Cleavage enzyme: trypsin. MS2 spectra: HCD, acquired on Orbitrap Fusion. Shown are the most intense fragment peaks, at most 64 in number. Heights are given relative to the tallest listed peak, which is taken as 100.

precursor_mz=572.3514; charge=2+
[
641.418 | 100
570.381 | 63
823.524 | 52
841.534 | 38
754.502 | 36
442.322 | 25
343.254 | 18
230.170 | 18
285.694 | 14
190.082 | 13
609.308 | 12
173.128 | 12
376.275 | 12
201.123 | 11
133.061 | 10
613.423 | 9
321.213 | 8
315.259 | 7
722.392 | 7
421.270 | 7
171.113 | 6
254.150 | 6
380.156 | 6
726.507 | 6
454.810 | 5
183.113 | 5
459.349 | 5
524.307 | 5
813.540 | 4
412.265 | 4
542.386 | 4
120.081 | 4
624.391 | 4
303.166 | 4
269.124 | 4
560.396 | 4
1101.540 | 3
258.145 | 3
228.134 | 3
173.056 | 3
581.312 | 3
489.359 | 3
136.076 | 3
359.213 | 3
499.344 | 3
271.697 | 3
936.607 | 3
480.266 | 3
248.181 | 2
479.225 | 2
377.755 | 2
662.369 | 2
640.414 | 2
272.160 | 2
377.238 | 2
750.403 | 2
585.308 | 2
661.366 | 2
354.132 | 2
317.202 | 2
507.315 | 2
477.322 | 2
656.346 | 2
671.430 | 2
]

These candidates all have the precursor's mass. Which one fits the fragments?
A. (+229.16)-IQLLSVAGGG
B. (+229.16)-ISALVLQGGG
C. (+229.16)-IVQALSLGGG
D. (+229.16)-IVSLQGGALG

The answer is C, (+229.16)-IVQALSLGGG. Matching the b and y ions to the spectrum gives 3 for A, 3 for B, 9 for C and 2 for D.

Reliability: 99%
Interpreted peaks: b4 (641.418), b3 (570.381), b6-H2O (823.524), b6 (841.534), b5 (754.502), b2 (442.322), b1 (343.254), whole tag (230.170), y3 (190.082), int LS-CO (173.128), int LS (201.123), y2 (133.061), a4 (613.423), a1 (315.259), int LG (171.113), int ALS-H2O (254.150), a5 (726.507), int LS-H2O (183.113), a6 (813.540), a3 (542.386), b4-NH3 (624.391), y4 (303.166), int SLG (258.145), int VQ (228.134), b7-H2O (936.607), int ALS (272.160)